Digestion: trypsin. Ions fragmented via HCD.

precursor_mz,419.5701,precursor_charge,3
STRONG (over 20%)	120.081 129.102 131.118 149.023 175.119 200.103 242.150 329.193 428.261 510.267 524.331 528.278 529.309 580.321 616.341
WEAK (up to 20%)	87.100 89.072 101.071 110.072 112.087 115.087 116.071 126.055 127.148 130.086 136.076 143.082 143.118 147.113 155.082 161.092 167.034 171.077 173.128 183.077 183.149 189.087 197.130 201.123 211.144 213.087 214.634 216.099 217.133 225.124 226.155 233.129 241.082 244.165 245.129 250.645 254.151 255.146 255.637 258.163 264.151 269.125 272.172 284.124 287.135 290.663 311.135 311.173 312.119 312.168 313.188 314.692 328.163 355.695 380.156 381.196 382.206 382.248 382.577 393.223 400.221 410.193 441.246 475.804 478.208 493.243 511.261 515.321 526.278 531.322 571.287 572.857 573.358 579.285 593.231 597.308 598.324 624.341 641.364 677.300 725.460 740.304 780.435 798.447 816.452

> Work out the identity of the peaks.
175.119 (y1), 272.172 (y2), 329.193 (y3), 428.261 (y4), 214.634 (y4++), 529.309 (y5), 616.341 (y6), 816.452 (y8), 242.150 (b2), 313.188 (b3), 441.246 (b4), 528.278 (b5), 641.364 (b6), 255.146 (y2-NH3), 312.168 (y3-NH3), 798.447 (y8-H2O), 400.221 (y8-NH3++), 225.124 (b2-NH3), 510.267 (b5-H2O), 624.341 (b6-NH3), 254.151 (internal VGP), 269.125 (internal AQS-H2O), 287.135 (internal AQS), 328.163 (internal QAQ), 101.071 (Q immonium), 112.087 (R-NH3 immonium)

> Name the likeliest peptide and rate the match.
LQAQSLSTVGPR [confident]

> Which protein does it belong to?
U4/U6.U5 tri-snRNP-associated protein 1 (SART1, O43290), residues 374 to 385.

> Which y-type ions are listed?
y1, y2, y3, y4, y5, y6 and y8.

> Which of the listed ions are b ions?
b2, b3, b4, b5 and b6.

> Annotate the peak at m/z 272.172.
The peak at m/z 272.172 belongs to y2, i.e. the last 2 residues (PR), charge 1+.